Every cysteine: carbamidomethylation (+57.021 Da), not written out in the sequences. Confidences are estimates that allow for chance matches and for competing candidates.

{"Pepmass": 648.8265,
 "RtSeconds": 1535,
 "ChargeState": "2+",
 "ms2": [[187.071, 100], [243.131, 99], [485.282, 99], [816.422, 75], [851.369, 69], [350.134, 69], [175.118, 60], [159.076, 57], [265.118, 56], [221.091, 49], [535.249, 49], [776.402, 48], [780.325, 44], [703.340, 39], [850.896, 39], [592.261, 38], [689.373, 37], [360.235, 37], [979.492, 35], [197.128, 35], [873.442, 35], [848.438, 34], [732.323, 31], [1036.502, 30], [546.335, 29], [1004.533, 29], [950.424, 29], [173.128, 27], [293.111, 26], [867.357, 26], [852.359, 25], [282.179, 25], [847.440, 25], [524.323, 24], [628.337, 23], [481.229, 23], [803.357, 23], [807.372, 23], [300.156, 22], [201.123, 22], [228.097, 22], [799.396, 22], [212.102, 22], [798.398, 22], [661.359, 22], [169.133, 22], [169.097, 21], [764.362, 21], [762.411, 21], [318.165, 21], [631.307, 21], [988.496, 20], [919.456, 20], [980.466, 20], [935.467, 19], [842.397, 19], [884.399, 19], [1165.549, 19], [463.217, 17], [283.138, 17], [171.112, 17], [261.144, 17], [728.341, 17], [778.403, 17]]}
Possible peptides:
  YEKNPALYGEL | 99%
Elemental formula: C60H89N13O19
Calculated mass: 1295.6398 Da
Error: -1.0 ppm
Share of listed intensity explained: 33%
Bond coverage: 7 of 10
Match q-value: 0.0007
Precursor neutral mass: 1295.638 Da
Residues whose order the peaks leave open: Y1-E2, K3-N4, P5-A6
What each peak is: y2-H2O (243.131); y2 (261.144); a2 (265.118); int(PAL) (282.179); int(NPA) (283.138); b2 (293.111); y3-H2O (300.156); y3 (318.165); int(YGE) (350.134); y4-H2O (463.217); y4 (481.229); b4 (535.249); int(PALYGE) (631.307); b6 (703.340); b7-NH3 (799.396); b7 (816.422); b8 (979.492); y9 (1004.533); b9 (1036.502); b10 (1165.549)

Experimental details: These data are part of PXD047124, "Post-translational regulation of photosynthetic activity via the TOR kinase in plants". Sampled organism(s): Nicotiana benthamiana. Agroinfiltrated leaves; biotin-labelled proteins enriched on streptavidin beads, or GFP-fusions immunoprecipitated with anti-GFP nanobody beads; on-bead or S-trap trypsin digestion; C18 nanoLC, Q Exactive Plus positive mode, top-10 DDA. The digest was prepared with trypsin. Which fragmentation method? HCD.